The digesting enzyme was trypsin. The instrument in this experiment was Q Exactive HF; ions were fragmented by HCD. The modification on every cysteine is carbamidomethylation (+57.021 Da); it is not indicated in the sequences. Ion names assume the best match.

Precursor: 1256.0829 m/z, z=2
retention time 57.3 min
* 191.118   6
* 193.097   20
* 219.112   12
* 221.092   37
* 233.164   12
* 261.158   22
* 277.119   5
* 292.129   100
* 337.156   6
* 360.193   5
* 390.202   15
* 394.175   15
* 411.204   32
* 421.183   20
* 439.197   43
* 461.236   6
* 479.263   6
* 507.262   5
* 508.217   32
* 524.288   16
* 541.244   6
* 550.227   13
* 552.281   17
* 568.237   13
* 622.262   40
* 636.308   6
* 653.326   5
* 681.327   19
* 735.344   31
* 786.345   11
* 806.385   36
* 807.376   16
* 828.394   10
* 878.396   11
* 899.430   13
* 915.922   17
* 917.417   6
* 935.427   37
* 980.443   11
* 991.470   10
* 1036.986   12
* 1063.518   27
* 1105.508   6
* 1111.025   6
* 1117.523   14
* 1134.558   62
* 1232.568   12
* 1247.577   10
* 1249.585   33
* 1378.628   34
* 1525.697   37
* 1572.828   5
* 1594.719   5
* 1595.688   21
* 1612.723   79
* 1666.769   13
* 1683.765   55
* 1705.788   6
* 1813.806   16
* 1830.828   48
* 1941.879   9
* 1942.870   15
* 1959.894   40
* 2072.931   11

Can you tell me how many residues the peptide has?
The peptide is 22 residues long.

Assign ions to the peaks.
{"261.16": "y(2) +NK", "421.18": "y(3) +C", "508.22": "y(4) +S", "622.26": "y(5) +N", "735.34": "y(6) +L", "806.39": "y(7) +A", "935.43": "y(8) +E", "1063.52": "y(9) +K", "1134.56": "y(10) +A", "1249.59": "y(11) +D", "1378.63": "y(12) +E", "1525.70": "y(13) +F", "1612.72": "y(14) +S", "1683.77": "y(15) +A", "1830.83": "y(16) +F", "915.92": "y(16)^2+", "1959.89": "y(17) +E", "980.44": "y(17)^2+", "1036.99": "y(18)^2+ +I", "221.09": "b(2) +GY", "292.13": "b(3) +A", "439.20": "b(4) +F", "552.28": "b(5) +I", "681.33": "b(6) +E", "828.39": "b(7) +F", "899.43": "b(8) +A", "1705.79": "b(15)", "917.42": "y(8)-H2O", "1117.52": "y(10)-NH3", "1232.57": "y(11)-NH3", "1594.72": "y(14)-H2O", "1595.69": "y(14)-NH3", "1813.81": "y(16)-NH3", "1941.88": "y(17)-H2O", "1942.87": "y(17)-NH3", "193.10": "a(2)", "411.20": "a(4)", "524.29": "a(5)", "653.33": "a(6)", "1247.58": "precursor-NH3^2+", "191.12": "internal-AF-CO", "219.11": "internal-AF", "277.12": "internal-EF", "390.20": "internal-FIE", "461.24": "internal-AFIE"}

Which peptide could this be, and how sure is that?
  GYAFIEFASFEDAKEALNSCNK (99%)

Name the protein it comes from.
Nucleolin (NCL, P19338), residues 524 to 545.

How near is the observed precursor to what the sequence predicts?
Theoretical m/z = 1256.0785, thus error = +3.5 ppm.

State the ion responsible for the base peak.
At m/z 292.129: b(3), corresponding to the first 3 residues (GYA), charge 1+.

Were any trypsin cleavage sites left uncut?
It contains 1, located after K14.